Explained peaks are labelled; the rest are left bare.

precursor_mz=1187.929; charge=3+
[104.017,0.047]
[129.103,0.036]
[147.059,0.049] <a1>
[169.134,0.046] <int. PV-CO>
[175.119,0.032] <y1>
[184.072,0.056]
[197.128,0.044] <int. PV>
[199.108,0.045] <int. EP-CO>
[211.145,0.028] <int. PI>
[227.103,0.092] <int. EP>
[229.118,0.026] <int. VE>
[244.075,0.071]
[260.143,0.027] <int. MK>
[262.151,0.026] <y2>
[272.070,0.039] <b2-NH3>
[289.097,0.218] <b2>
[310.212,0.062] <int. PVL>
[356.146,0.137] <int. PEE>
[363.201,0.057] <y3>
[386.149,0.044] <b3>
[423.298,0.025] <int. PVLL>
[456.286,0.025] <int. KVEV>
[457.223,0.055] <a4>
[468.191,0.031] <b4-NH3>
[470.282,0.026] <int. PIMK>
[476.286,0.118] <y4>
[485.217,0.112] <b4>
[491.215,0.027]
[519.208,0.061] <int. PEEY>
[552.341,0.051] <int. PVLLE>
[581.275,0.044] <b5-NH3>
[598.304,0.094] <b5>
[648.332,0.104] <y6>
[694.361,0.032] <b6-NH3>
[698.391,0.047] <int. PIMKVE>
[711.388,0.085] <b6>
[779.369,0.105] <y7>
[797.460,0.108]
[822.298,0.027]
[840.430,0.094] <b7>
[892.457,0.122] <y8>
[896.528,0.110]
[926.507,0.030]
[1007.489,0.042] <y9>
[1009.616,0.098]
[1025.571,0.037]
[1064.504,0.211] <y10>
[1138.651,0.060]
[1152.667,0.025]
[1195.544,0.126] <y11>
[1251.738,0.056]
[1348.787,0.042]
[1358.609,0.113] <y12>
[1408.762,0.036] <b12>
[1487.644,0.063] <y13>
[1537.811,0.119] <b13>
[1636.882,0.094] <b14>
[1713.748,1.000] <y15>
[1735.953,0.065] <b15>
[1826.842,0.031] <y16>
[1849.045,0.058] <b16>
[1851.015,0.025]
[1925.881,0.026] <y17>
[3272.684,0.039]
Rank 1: C[+71.0371]NPVLLEPIMKVEVVIPEEYMGDIMGDITSR
Conf.: 0.90
Competing matches: none
Source protein: Elongation factor G (fusA, P80868)
Neutral mass: 3560.765 Da

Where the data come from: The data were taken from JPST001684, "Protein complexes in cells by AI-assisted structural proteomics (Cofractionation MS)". This sample is of Bacillus subtilis subsp. subtilis str. 168 origin. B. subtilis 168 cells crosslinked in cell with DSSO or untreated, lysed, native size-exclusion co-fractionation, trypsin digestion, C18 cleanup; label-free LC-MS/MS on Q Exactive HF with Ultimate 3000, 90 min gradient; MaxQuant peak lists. The sample: strain: 168. The digesting enzyme was trypsin.